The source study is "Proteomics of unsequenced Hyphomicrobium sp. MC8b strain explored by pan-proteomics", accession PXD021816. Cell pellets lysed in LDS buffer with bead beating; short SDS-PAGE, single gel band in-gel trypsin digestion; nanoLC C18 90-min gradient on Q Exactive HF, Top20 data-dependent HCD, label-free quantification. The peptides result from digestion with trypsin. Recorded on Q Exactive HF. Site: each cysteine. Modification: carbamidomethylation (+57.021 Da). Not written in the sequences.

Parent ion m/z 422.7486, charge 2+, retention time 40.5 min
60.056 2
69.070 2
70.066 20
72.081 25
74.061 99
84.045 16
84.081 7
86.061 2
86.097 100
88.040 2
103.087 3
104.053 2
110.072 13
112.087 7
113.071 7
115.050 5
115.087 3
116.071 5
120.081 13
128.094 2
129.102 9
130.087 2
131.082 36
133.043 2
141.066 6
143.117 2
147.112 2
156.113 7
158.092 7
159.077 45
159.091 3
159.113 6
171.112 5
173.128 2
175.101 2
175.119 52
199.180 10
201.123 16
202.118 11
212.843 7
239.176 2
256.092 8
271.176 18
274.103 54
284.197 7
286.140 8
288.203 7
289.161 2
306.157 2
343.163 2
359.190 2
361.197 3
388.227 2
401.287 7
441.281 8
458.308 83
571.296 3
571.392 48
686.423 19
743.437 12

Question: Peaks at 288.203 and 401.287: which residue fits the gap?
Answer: Observed 113.084, residue mass 113.084, matched to leucine or isoleucine (L/I).

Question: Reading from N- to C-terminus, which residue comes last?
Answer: Arginine, written R.

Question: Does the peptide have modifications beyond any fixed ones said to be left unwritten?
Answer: None.

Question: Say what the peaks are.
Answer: y1 = 175.119, y2 = 288.203, y3 = 401.287, y4 = 458.308, y5 = 571.392, y6 = 686.423, y7 = 743.437, b2 = 159.077, b3 = 274.103, y1-NH3 = 158.092, y2-NH3 = 271.176, y4-NH3 = 441.281, b2-H2O = 141.066, b3-H2O = 256.092, a1 = 74.061, a2 = 131.082, IG-CO internal = 143.117, IG internal = 171.112, IGL internal = 284.197, GDI internal = 286.140, GDIG internal = 343.163, immonium L/I = 86.097, immonium D = 88.040, immonium R-NH3 = 112.087

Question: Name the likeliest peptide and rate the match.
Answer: {"TGDIGLIR": "99%"}

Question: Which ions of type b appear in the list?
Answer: b2 and b3.

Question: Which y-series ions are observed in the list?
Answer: y1, y2, y3, y4, y5, y6 and y7.